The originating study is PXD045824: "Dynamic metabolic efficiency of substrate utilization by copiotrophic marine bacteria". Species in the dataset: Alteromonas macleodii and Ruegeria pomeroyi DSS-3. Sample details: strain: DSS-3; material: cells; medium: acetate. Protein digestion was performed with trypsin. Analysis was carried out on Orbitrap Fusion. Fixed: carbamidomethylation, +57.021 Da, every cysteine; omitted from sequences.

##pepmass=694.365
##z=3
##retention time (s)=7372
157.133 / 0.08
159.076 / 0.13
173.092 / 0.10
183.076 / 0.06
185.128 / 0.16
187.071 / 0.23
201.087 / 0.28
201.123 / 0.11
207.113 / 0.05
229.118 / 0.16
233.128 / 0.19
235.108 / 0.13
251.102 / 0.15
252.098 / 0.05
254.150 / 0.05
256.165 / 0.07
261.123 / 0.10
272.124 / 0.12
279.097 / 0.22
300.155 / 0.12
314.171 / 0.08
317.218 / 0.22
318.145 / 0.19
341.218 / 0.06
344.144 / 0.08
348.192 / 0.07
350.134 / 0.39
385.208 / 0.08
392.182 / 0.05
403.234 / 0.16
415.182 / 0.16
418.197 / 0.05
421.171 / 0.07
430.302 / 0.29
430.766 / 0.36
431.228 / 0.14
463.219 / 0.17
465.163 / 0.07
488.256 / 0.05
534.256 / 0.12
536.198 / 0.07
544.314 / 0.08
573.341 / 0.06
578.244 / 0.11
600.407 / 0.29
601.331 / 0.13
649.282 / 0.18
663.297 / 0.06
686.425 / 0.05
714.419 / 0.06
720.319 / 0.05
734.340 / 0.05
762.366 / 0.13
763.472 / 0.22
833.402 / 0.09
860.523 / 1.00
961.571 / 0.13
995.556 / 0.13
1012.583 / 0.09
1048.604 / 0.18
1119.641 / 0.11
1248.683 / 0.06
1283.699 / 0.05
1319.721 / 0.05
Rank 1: ADIDYALAEASTPYGIIGIK
Match probability: 0.99
Elemental formula: C95H149N21O31 | Calculated mass: 2080.0728 Da | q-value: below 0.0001 | Protein match: Small ribosomal subunit protein uS3 (rpsC, Q5LW56) | Protein's organism: Ruegeria pomeroyi | Precursor neutral mass: 2080.073 Da
Marked peaks:
860.523,y8
350.134,internal-DYA
430.766,y8^2+
600.407,y6
430.302,y4
201.087,internal-AE
187.071,b2
763.472,y7
279.097,internal-DY
317.218,y3
233.128,internal-PY-CO
318.145,internal-PYG
649.282,b6
1048.604,y10
463.219,internal-IDYA
185.128,internal-AL
229.118,internal-DI
415.182,b4
251.102,internal-DY-CO
431.228,internal-PYGI
762.366,b7
159.076,a2
961.571,y9
235.108,internal-YA
601.331,internal-PYGIIG
272.124,internal-AEA
300.155,b3
1119.641,y11
578.244,b5
201.123,internal-DI-CO
261.123,internal-PY
173.092,internal-AE-CO
833.402,b8
385.208,internal-ALAE
157.133,internal-AL-CO
544.314,internal-PYGII
344.144,internal-DID
314.171,internal-LAE
256.165,internal-ALA
348.192,internal-YAL
183.076,internal-AE-H2O
1248.683,y12
341.218,internal-GIIG
392.182,internal-IDY
1319.721,y13
207.113,internal-YA-CO